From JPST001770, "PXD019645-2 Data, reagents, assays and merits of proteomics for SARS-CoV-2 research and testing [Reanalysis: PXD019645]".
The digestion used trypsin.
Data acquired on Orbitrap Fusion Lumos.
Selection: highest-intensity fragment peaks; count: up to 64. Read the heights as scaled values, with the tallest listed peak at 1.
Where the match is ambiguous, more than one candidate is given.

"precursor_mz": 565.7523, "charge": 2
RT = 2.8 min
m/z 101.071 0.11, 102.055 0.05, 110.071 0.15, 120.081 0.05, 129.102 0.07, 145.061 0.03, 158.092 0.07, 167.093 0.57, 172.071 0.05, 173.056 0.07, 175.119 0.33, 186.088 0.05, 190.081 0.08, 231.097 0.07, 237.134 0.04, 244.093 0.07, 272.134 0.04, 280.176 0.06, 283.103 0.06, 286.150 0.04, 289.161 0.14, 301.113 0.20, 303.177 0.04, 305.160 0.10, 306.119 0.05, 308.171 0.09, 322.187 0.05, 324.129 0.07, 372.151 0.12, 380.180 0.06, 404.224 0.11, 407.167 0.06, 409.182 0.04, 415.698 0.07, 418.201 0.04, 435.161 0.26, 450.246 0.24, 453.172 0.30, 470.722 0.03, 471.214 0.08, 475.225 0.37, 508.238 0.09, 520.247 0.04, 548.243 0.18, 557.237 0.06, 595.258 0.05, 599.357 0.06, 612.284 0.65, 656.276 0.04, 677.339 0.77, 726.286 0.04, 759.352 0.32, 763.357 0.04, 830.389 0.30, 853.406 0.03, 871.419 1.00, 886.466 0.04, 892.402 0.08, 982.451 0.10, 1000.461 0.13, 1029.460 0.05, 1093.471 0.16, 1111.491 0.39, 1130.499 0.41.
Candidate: DGQAFHGENR
ID confidence: 99%
Modifications: none | Monoisotopic mass: 1129.4901 Da | Matched intensity: 43% | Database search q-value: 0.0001 | Precursor neutral mass: 1129.490 Da | Residues the ladder does not order: none
Labelled peaks: y5 at 612.284; precursor at 1130.499; y4 at 475.225; y1 at 175.119; y6 at 759.352; y7 at 830.389; b3 at 301.113; H immonium at 110.071; y2 at 289.161; b4 at 372.151; Q immonium at 101.071; y9 2+ at 508.238; y8-NH3 2+ at 471.214; y1-NH3 at 158.092; int HGE at 324.129; b2 at 173.056; y7 2+ at 415.698; b3-H2O at 283.103; y6 2+ at 380.180; precursor-NH3 2+ at 557.237; F immonium at 120.081; y5-NH3 at 595.258; int HGE-H2O at 306.119; E immonium at 102.055; y3 at 418.201; y2-NH3 at 272.134; b6 at 656.276; a2 at 145.061; y8-H2O 2+ at 470.722